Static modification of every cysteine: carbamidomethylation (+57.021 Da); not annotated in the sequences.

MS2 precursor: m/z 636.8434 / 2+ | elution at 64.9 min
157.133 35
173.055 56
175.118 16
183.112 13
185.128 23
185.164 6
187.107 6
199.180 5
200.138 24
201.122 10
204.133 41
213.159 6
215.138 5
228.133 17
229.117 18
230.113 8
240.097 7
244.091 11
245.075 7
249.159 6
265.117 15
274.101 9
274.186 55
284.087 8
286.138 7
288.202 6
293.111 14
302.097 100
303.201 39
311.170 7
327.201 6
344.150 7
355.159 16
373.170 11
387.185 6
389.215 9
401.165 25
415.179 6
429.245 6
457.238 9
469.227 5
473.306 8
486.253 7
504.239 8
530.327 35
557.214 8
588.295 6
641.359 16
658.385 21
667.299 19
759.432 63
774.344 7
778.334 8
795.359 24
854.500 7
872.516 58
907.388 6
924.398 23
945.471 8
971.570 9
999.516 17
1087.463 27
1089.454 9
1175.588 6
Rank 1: GDEVLTQGGLVGK, tentative, 50%; alternatively GDEVLTQGGIVGK, tentative, 50%
Measured neutral mass: 1271.672 Da
Assigned peaks (first sequence): b_2 = 173.055; internal-VL-CO = 185.164; y_2-NH3 = 187.107; internal-EV-CO = 201.122; y_2 = 204.133; internal-VL = 213.159; internal-LT = 215.138; internal-GGL = 228.133; internal-EV = 229.117; internal-TQ = 230.113; internal-DE = 245.075; a_3 = 274.101; b_3-H2O = 284.087; b_3 = 302.097; y_3 = 303.201; internal-GGLV = 327.201; a_4 = 373.170; b_4 = 401.165; y_5 = 473.306; y_6 = 530.327; y_7-NH3 = 641.359; y_7 = 658.385; y_8 = 759.432; y_9-H2O = 854.500; y_9 = 872.516

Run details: The proteins had been digested by trypsin. MS instrument: Q Exactive.